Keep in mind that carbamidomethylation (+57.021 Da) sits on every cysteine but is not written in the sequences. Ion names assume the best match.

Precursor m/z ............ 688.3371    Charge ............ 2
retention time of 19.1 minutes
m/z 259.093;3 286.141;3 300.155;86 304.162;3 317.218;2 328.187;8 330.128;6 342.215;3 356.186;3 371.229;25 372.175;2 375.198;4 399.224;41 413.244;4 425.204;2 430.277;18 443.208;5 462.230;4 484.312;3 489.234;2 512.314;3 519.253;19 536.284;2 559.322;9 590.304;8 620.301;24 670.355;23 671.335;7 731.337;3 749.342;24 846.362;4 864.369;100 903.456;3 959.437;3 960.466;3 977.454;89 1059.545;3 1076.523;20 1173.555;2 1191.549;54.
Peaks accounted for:
| m/z | ion |
|---|---|
| 300.155 | b3 |
| 304.162 | y2 |
| 328.187 | int. IDV |
| 371.229 | a4 |
| 375.198 | y3 |
| 399.224 | b4 |
| 462.230 | y4 |
| 489.234 | y9++ |
| 519.253 | y5 |
| 620.301 | y6 |
| 731.337 | y7-H2O |
| 749.342 | y7 |
| 846.362 | y8-H2O |
| 864.369 | y8 |
| 959.437 | y9-H2O |
| 977.454 | y9 |
| 1076.523 | y10 |
| 1191.549 | y11 |
Proposed sequence: AIDVIDETGSAER (prob. 99%)
Theoretical neutral mass: 1374.6627 Da
Mass error: -2.2 ppm
Share of listed intensity explained: 81%
Cleavages seen: 10 of 12
Protein: ATP-dependent Clp protease, ATP-binding subunit ClpA (clpA, Q1CZL2)
Location: 408-420
Organism: Myxococcus xanthus
Neutral mass: 1374.660 Da

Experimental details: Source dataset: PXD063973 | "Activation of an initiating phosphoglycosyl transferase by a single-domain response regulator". The sample was taken from Myxococcus xanthus DK 1622. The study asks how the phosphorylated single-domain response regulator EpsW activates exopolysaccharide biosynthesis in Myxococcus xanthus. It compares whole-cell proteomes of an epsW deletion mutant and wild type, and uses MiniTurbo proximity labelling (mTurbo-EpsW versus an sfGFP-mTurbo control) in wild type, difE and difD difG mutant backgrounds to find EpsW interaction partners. Sample conditions: strain: DK1622 background; material: cells. Digest: trypsin. Fragment spectra were generated by HCD and measured on Orbitrap Exploris 480.